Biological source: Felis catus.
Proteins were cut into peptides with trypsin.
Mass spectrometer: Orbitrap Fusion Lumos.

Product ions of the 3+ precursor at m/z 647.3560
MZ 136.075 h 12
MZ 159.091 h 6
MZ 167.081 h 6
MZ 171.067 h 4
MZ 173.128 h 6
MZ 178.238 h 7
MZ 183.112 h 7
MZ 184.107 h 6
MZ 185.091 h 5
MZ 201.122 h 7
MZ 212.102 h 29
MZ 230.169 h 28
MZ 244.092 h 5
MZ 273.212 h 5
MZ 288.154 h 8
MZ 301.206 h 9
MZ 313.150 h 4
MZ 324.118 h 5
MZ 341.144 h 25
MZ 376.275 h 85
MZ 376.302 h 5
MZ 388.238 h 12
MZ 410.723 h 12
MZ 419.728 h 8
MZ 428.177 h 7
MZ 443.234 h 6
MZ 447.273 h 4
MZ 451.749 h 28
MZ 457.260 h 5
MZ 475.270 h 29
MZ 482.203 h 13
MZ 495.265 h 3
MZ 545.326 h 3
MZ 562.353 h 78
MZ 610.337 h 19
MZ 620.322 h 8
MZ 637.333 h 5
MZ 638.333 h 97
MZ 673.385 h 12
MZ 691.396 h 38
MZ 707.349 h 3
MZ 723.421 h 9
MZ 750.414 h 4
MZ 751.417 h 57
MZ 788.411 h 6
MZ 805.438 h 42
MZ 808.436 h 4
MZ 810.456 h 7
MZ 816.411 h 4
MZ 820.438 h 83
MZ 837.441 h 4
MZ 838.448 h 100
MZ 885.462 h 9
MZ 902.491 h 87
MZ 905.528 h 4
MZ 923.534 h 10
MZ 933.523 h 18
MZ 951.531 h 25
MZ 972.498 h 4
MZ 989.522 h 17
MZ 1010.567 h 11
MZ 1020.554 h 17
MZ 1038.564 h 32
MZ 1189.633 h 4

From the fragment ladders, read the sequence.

The precursor is at m/z 647.3560, its charge is 3+, and its neutral mass is 1939.046 Da.

y series, reading in from the C-terminus, initial value water plus a proton (19.018):
y1 376.275: +357.257 = K(+229.16)
y2 562.353: +186.078 = W
y3 691.396: +129.043 = E
y4 805.438: +114.042 = N
y5 902.491: +97.053 = P
y6 989.522: +87.031 = S
y8 1189.633: +200.111 = possibly L/I + S, or T + V (order not shown)
Difference between MH+ and the last y ion: 750.42 = a stretch that the mass alone does not identify

b series, read from the N-terminus, starting from a proton (1.007):
b1 301.206: +300.199 = A with the terminal +229.16
b2 388.238: +87.032 = S
b3 475.270: +87.032 = S
b4 638.333: +163.063 = Y
b5 751.417: +113.084 = L/I
b6 838.448: +87.031 = S
b7 951.531: +113.083 = L/I
b8 1038.564: +87.033 = S

For the matched peptide, (tmt)-ASSYLSLSPNEWK(tmt), the calculated mass is 1939.046 Da. Telling L from I takes more than these masses.

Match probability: 0.99
Marked peaks: Imm-Y 136.075, Imm-W 159.091, int. SP-H2O 167.081, int. LS-CO 173.128, int. LS-H2O 183.112, int. PN-CO 184.107, int. SP 185.091, int. LS 201.122, int. PN 212.102, tag ion 230.169, int. NE 244.092, a1 273.212, int. SLS 288.154, b1 301.206, int. PNE 341.144, y1 376.275, b2 388.238, int. SPNE 428.177, y5-NH3^2 443.234, a3 447.273, y5^2 451.749, b3-H2O 457.260, b3 475.270, y6^2 495.265, y2-NH3 545.326, y2 562.353, a4 610.337, b4-H2O 620.322, b4 638.333, y3-H2O 673.385, y3 691.396, a5 723.421, b5 751.417, y4-NH3 788.411, y4 805.438, a6 810.456, b6 838.448, y5-NH3 885.462, y5 902.491, a7 923.534, b7-H2O 933.523, b7 951.531, y6-NH3 972.498, y6 989.522, a8 1010.567, b8-H2O 1020.554, b8 1038.564, y8 1189.633